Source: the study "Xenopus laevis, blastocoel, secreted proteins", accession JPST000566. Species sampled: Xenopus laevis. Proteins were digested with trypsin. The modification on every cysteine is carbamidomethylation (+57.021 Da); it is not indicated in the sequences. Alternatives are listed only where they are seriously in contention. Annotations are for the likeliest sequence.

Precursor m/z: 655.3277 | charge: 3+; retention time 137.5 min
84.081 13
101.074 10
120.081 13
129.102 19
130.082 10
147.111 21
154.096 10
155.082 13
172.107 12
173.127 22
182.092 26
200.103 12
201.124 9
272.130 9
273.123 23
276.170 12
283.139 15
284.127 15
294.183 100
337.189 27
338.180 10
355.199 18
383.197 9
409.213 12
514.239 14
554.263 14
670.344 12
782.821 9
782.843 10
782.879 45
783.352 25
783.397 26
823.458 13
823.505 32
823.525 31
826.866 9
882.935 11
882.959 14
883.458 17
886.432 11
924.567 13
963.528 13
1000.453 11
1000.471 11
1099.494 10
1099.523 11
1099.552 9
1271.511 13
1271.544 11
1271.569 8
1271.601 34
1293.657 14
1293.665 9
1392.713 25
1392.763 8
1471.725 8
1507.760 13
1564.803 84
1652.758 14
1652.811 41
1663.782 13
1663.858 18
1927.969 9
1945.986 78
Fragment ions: 147.111 (y1 +K); 294.183 (y2 +F); 409.213 (y3 +D); 963.528 (y8); 1293.657 (y11 +NTD); 1392.713 (y12 +V); 1507.760 (y13 +D); 1564.803 (y14 +G); 782.879 (y14++); 1663.782 (y15 +V); 882.935 (y16++ +T); 200.103 (b2 +QA); 886.432 (b9); 129.102 (y1-H2O); 130.082 (y1-NH3); 276.170 (y2-H2O); 182.092 (b2-H2O); 283.139 (b3-H2O); 284.127 (b3-NH3); 383.197 (b4-NH3); 554.263 (b6-H2O); 1652.758 (b16-H2O); 826.866 (b16-H2O++); 101.074 (a1); 172.107 (a2); 155.082 (int PG); 173.127 (int TV-CO); 201.124 (int TV); 272.130 (int VGD); 514.239 (int PGMLD); 84.081 (immonium K-NH3); 120.081 (immonium F)
Assignment: QATVGDVNTDRPGMLDFK (near certain, 99%)
PTMs: none
Elemental formula: C83H134N24O29S
Cleavages seen: 11 of 17
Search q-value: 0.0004
Measured neutral mass: 1962.961 Da
Residues the ladder does not order: Q1-A2, N8-T9, R11-L15